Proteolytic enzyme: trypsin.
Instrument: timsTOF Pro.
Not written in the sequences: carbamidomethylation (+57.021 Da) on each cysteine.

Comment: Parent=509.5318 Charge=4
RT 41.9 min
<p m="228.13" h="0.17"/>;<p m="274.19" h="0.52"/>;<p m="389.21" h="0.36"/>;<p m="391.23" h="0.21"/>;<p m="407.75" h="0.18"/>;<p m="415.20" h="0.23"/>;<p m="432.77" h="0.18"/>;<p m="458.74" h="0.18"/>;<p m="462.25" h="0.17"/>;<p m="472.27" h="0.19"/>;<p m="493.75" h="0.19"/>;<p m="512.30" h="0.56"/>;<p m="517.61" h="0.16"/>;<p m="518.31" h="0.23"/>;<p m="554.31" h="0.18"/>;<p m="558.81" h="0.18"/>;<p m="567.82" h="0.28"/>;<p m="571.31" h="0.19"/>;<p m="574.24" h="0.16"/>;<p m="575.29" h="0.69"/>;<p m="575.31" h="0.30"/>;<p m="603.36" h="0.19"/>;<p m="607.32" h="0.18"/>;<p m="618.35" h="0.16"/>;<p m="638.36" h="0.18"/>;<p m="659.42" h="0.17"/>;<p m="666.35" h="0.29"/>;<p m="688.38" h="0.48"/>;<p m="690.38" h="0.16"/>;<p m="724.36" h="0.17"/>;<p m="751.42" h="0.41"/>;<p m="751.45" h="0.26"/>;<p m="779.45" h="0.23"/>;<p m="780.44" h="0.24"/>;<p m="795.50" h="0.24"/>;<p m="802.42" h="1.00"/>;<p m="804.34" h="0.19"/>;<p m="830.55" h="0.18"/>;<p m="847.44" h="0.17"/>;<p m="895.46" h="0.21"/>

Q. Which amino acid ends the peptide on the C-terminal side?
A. Residue: arginine (R).

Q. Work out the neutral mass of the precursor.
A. Computed: 2034.098 Da. Method: (m/z − 1.00728) × 4.

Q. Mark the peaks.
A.
802.42  y_6
575.29  y_4
274.19  y_2
688.38  y_5
389.21  y_3
666.35  b_6
567.82  b_10^2
751.45  a_7
779.45  b_7
415.20  internal-LWD
638.36  a_6
558.81  b_10-18^2

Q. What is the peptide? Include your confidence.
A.
1) KATVEHLLNQVNLWDVR: 99%

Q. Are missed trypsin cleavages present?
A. Missed sites: 1, after K1.

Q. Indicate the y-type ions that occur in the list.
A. y2, y3, y4, y5 and y6.